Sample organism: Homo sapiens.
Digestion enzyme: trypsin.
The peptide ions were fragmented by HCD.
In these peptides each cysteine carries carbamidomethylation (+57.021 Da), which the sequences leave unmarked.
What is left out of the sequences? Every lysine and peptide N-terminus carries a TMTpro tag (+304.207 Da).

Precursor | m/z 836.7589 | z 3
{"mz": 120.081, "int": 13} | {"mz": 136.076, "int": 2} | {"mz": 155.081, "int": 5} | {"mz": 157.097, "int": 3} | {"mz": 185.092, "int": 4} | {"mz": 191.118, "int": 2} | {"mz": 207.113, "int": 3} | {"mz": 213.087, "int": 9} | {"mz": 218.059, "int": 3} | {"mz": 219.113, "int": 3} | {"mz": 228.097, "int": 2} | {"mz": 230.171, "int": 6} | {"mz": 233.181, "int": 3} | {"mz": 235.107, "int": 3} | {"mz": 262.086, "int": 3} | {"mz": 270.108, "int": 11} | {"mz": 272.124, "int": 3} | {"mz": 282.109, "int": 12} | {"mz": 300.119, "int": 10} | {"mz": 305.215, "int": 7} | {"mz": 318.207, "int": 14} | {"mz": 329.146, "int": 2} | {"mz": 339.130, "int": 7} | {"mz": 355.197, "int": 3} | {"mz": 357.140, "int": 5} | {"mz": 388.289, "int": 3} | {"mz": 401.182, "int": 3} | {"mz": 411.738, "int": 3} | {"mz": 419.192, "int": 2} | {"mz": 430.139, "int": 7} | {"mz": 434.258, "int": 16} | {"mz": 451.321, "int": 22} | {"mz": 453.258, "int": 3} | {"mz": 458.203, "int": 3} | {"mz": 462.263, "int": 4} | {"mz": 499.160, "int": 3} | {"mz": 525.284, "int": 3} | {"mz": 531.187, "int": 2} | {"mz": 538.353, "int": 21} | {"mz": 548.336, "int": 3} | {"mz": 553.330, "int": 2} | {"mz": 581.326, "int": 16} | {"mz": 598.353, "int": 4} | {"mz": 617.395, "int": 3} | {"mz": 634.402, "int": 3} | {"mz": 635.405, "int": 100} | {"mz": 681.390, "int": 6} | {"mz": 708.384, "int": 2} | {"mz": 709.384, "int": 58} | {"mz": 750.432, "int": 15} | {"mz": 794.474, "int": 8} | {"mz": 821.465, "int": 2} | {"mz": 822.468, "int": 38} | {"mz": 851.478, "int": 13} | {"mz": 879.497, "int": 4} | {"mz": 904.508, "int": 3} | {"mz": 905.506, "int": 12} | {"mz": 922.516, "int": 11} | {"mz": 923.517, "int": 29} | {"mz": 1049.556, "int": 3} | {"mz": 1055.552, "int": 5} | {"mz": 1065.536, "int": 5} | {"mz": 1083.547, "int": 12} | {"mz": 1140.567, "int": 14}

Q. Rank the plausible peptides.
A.
  EFQITCGPDSFATDPSK, 99%

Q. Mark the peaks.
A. [(120.081, "Imm-F"), (155.081, "int. GP"), (157.097, "int. PS-CO"), (185.092, "int. PS"), (191.118, "int. FA-CO"), (207.113, "int. SF-CO"), (213.087, "int. PD"), (218.059, "int. CG"), (219.113, "int. FA"), (235.107, "int. SF"), (262.086, "int. TC"), (270.108, "int. GPD"), (282.109, "int. PDS-H2O"), (300.119, "int. PDS"), (305.215, "intact tag"), (318.207, "y3^2"), (357.140, "int. GPDS"), (430.139, "int. CGPD"), (434.258, "b1"), (451.321, "y1"), (538.353, "y2"), (553.330, "a2"), (581.326, "b2"), (617.395, "y3-H2O"), (635.405, "y3"), (681.390, "a3"), (709.384, "b3"), (750.432, "y4"), (794.474, "a4"), (822.468, "b4"), (851.478, "y5"), (904.508, "y6-H2O"), (905.506, "b5-H2O"), (922.516, "y6"), (923.517, "b5"), (1055.552, "a6"), (1065.536, "b6-H2O"), (1083.547, "b6"), (1140.567, "b7")]

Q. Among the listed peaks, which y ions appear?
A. y1, y2, y3, y4, y5 and y6.

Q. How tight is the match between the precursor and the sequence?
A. Error +2.0 ppm vs. calculated m/z 836.7573.

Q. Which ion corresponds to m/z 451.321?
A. Ion y1 is the peak at m/z 451.321: the last residue (K), charge 1+.